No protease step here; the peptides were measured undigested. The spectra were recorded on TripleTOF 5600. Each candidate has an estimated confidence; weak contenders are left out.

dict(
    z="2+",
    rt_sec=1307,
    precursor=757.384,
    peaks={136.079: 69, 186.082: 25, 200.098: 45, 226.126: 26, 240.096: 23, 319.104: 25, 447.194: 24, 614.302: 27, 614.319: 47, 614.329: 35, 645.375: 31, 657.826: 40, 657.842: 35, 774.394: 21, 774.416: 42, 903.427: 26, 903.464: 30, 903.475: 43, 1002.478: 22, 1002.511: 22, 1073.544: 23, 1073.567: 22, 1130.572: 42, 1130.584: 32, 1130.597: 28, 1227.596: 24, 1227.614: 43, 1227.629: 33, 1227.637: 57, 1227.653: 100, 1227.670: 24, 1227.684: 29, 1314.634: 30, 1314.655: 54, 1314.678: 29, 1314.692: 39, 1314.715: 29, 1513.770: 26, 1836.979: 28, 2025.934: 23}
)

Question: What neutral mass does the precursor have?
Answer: Neutral mass = 2 × (m/z − 1.00728) = 1512.753 Da.

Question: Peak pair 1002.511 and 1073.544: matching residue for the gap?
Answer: Gap of 71.033 observed, consistent with residue mass 71.037 for alanine (A).

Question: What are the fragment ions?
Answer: 645.375 y5 | 774.394 y6 | 903.427 y7 | 1002.511 y8 | 1073.544 y9 | 1130.572 y10 | 1227.629 y11 | 614.319 y11 2+ | 1314.655 y12 | 657.826 y12 2+ | 200.098 b2 | 1513.770 prec

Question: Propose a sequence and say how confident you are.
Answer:
* AQSPGAVEEILDRE (confident)